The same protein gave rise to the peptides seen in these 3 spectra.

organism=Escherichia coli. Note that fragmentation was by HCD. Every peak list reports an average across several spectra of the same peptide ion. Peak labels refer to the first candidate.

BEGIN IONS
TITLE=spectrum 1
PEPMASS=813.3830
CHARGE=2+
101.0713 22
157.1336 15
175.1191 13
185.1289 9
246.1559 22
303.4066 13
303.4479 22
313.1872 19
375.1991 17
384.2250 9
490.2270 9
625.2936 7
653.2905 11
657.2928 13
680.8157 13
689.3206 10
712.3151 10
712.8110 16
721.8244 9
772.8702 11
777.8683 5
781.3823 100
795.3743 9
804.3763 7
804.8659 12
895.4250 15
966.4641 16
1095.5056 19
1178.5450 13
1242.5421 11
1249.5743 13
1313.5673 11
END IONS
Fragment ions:
m/z 101.0713: immonium Q
m/z 157.1336: a2
m/z 175.1191: y1
m/z 185.1289: b2
m/z 246.1559: y2
m/z 313.1872: b3
m/z 375.1991: y3
m/z 384.2250: b4
m/z 490.2270: y4
m/z 625.2936: y11-CH4SO^2
m/z 653.2905: y5
m/z 657.2928: y11^2
m/z 712.3151: y12-H2O^2
m/z 712.8110: y12-NH3^2
m/z 777.8683: y13^2
m/z 781.3823: y6
m/z 804.3763: precursor-H2O^2
m/z 804.8659: precursor-NH3^2
m/z 895.4250: y7
m/z 966.4641: y8
m/z 1095.5056: y9
m/z 1178.5450: y10-CH4SO
m/z 1242.5421: y10
m/z 1249.5743: y11-CH4SO
m/z 1313.5673: y11
Sequence: ALQAM[Oxidation]EANKYDEAR, probability 99%

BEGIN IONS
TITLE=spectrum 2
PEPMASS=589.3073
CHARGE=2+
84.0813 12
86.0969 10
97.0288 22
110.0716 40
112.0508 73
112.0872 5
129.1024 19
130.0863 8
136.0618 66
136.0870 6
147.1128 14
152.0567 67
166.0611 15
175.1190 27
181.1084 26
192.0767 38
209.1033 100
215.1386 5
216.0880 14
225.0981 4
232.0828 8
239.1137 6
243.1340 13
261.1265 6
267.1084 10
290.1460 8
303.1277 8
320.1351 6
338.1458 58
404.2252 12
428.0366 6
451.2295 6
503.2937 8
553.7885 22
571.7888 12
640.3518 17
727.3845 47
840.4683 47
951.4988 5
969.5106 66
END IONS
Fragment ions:
m/z 86.0969: immonium L/I
m/z 110.0716: immonium H
m/z 112.0872: immonium R-NH3
m/z 175.1190: y1
m/z 181.1084: a2
m/z 209.1033: b2
m/z 215.1386: int EI-CO
m/z 225.0981: int SH
m/z 239.1137: int HE-CO
m/z 243.1340: int EI
m/z 267.1084: int HE
m/z 320.1351: b3-H2O
m/z 338.1458: b3
m/z 404.2252: y3
m/z 451.2295: b4
m/z 503.2937: y4
m/z 553.7885: y9^2
m/z 640.3518: y5
m/z 727.3845: y6
m/z 840.4683: y7
m/z 951.4988: y8-H2O
m/z 969.5106: y8
Sequence: AHEISHVTQR, probability 99%

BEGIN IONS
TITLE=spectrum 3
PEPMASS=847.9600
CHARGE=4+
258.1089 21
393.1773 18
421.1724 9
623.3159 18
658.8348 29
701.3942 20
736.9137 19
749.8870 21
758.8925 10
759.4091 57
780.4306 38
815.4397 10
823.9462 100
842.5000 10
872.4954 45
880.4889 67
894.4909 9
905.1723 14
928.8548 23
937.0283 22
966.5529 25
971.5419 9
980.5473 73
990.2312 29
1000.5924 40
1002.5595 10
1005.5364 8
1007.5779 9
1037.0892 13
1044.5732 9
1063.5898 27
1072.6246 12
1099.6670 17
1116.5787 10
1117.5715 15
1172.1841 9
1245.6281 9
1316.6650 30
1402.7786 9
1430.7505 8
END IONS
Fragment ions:
m/z 258.1089: b3
m/z 393.1773: a4
m/z 421.1724: b4
m/z 623.3159: b12^2
m/z 658.8348: b13^2
m/z 701.3942: y13^2
m/z 736.9137: y14^2
m/z 749.8870: b15-H2O^2
m/z 758.8925: b15^2
m/z 759.4091: y7
m/z 780.4306: y15^2
m/z 815.4397: b16^2
m/z 823.9462: y16^2
m/z 872.4954: y8
m/z 880.4889: y17^2
m/z 905.1723: y26^3
m/z 928.8548: y27^3
m/z 937.0283: y18^2
m/z 966.5529: y28^3
m/z 971.5419: y19-H2O^2
m/z 980.5473: y19^2
m/z 990.2312: y29^3
m/z 1000.5924: y9
m/z 1037.0892: y20^2
m/z 1044.5732: y30^3
m/z 1063.5898: y31^3
m/z 1099.6670: y10
m/z 1117.5715: b11
m/z 1245.6281: b12
m/z 1316.6650: b13
Sequence: AEGYALAGRLDQAISLLSSASSQVKLGSLQQAR, probability 99%

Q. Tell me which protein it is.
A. Beta-barrel assembly-enhancing protease (bepA, P66948).

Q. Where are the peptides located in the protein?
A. AHEISHVTQR (135-144), ALQAMEANKYDEAR (316-329), AEGYALAGRLDQAISLLSSASSQVKLGSLQQAR (434-466).

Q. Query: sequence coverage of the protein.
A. The covered part amounts to 57 of 487 residues (12%).